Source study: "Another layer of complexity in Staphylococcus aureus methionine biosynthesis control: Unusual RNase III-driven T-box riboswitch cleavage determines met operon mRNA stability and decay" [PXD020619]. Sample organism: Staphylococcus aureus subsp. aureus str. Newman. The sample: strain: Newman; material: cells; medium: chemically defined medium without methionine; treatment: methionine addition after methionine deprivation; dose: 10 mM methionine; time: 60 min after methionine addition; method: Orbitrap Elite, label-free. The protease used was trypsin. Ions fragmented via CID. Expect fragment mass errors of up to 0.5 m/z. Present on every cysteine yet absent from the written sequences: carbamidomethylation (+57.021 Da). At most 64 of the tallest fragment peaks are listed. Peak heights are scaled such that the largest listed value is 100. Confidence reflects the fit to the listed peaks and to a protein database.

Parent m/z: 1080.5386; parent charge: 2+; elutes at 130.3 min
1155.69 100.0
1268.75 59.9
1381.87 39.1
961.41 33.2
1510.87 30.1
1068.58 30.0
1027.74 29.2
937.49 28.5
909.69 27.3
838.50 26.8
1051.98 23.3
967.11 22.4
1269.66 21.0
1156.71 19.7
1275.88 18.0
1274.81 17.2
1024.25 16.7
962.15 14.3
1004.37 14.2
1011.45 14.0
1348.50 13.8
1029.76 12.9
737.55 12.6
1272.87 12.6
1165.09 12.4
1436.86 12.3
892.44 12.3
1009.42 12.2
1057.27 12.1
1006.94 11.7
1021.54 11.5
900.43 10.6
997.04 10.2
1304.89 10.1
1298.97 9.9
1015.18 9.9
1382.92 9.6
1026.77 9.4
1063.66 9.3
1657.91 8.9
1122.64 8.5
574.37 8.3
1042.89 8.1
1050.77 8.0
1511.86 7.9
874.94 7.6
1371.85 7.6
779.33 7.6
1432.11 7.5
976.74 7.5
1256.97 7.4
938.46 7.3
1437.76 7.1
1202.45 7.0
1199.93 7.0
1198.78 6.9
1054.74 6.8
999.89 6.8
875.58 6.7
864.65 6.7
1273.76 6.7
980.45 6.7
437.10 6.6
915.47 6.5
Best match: INDCFELLSMVTYADKLK - 99%
PTMs: only the fixed ones; Molecular formula: C96H154N22O30S2; Monoisotopic mass: 2159.0643 Da; Mass error: -0.7 ppm; Bonds covered: 13 of 17; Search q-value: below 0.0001; From protein: Transcriptional regulator SarA (sarA, A6QES8); Position in protein: 6-23
Labelled peaks: y5 574.37, y6 737.55, b6 779.33, y7 838.50, b7-NH3 875.58, b7 892.44, y15++ 909.69, y8 937.49, y8 M+1 938.46, y16++ 967.11, y17-H2O++ 1015.18, y17++ 1024.25, y9 1068.58, y10 1155.69, y10 M+1 1156.71, y11 1268.75, y11 M+1 1269.66, y12 1381.87, y12 M+1 1382.92, y13 1510.87, y13 M+1 1511.86, y14 1657.91